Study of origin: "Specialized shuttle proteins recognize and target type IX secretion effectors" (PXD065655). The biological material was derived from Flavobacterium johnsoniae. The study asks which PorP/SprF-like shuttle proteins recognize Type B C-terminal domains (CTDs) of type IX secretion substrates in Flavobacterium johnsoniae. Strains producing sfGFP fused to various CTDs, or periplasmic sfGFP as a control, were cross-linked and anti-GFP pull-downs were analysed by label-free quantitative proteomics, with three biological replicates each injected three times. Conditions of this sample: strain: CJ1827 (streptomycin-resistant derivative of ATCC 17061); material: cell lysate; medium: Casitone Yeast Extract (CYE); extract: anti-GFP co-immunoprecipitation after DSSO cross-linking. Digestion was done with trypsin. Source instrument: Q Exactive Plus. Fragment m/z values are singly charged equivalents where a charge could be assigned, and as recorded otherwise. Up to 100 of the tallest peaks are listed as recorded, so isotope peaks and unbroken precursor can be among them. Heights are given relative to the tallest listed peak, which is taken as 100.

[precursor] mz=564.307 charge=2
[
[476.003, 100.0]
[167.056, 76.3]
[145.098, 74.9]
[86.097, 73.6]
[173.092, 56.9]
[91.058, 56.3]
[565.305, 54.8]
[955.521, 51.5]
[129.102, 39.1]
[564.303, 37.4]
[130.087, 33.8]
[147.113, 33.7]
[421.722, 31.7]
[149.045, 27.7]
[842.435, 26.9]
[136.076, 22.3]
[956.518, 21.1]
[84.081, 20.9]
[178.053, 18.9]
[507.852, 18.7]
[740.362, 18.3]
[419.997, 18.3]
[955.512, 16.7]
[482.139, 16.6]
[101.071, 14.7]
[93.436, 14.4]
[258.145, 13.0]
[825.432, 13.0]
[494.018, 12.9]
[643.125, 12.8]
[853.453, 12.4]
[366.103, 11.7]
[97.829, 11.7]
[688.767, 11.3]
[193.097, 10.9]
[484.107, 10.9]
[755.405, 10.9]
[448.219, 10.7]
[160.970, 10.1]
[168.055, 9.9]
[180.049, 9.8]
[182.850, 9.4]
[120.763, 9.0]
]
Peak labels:
y1 +K 147.113
y6 755.405
y7 +S 842.435
y7++ 421.722
y8 +L 955.521
b2 +TA 173.092
b7 740.362
y1-H2O 129.102
y1-NH3 130.087
y2-NH3 258.145
a2 145.098
precursor++ 564.303
Imm-K-NH3 84.081
Imm-L/I 86.097
Imm-Q 101.071
y8 isotope 956.518
Possible sequences:
1) TALSHTEIQK, 99%
Calculated monoisotopic mass: 1126.5982 Da
Share of listed intensity explained: 48%
Protein match: Fur family transcriptional regulator, ferric uptake regulator (SAMN05444388_108109, A0A1M6PK40)
Residues: 22-31
Precursor neutral mass: 1126.599 Da